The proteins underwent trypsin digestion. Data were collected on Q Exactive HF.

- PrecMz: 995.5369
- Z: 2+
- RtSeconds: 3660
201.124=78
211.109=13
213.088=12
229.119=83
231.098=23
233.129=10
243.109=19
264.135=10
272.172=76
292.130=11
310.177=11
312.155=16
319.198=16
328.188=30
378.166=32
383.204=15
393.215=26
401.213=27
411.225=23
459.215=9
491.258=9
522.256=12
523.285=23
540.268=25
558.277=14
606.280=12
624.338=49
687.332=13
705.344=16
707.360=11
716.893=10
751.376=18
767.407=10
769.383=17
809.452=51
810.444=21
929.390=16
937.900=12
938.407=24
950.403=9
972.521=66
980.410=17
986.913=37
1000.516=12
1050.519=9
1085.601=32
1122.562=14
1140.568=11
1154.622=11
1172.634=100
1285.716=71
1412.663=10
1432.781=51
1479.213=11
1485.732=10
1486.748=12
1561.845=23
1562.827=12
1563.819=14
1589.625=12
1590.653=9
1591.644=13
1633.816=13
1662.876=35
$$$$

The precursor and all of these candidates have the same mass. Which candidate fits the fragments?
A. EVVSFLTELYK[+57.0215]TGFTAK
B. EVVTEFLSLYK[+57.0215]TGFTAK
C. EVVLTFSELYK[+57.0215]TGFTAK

Answer: B
Counting the matched b and y ions gives 9 for A, 16 for B and 9 for C.

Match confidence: fairly high
Peaks accounted for: 319.20 (y3), 523.29 (y5), 624.34 (y6), 809.45 (y7), 972.52 (y8), 1085.60 (y9), 1172.63 (y10), 1285.72 (y11), 1432.78 (y12), 716.89 (y12^2), 1561.85 (y13), 1662.88 (y14), 229.12 (b2), 328.19 (b3), 558.28 (b5), 705.34 (b6), 1154.62 (y10-H2O), 211.11 (b2-H2O), 310.18 (b3-H2O), 411.23 (b4-H2O), 540.27 (b5-H2O), 687.33 (b6-H2O), 201.12 (a2), 213.09 (internal-TE-H2O), 231.10 (internal-TE), 378.17 (internal-TEF), 491.26 (internal-K[+57.0215]TGF)